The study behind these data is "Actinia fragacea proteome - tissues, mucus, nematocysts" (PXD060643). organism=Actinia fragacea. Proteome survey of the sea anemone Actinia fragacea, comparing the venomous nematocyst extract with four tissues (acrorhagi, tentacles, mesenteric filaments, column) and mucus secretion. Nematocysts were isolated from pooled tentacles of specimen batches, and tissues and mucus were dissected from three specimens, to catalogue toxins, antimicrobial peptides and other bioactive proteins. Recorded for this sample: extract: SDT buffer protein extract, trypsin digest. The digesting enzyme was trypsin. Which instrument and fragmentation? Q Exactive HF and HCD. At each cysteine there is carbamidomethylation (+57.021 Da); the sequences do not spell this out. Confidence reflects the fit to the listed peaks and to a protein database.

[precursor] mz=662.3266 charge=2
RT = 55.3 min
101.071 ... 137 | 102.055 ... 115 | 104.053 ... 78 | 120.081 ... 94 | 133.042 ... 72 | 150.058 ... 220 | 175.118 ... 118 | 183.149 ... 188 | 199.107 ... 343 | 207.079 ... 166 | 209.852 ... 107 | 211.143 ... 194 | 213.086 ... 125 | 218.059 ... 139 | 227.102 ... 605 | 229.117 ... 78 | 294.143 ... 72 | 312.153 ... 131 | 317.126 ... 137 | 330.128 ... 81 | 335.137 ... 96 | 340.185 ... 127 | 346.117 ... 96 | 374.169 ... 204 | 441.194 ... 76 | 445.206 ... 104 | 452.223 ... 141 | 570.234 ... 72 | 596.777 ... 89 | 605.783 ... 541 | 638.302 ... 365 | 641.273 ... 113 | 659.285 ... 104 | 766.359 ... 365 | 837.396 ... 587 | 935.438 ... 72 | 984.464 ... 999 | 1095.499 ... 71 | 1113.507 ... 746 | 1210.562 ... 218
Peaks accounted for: 175.118 [y1 +R]; 452.223 [y3 +NY]; 638.302 [y4 +W]; 766.359 [y5 +Q]; 837.396 [y6 +A]; 984.464 [y7 +F]; 1113.507 [y8 +E]; 1210.562 [y9 +P]; 605.783 [y9(2+)]; 211.143 [b2 +LP]; 340.185 [b3 +E]; 1095.499 [y8-H2O]; 596.777 [y9-H2O(2+)]; 183.149 [a2]; 199.107 [internal PE-CO]; 227.102 [internal PE]; 374.169 [internal PEF]; 445.206 [internal PEFA]; 101.071 [imm Q]; 102.055 [imm E]; 120.081 [imm F]
Proposed sequence: LPEFAQWNYR (prob. 99%)
Modified residues: none; Calculated monoisotopic mass: 1322.6408 Da; Precursor mass error: -1.6 ppm; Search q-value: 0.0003; Measured neutral mass: 1322.639 Da; Order not shown by the fragments: N8-Y9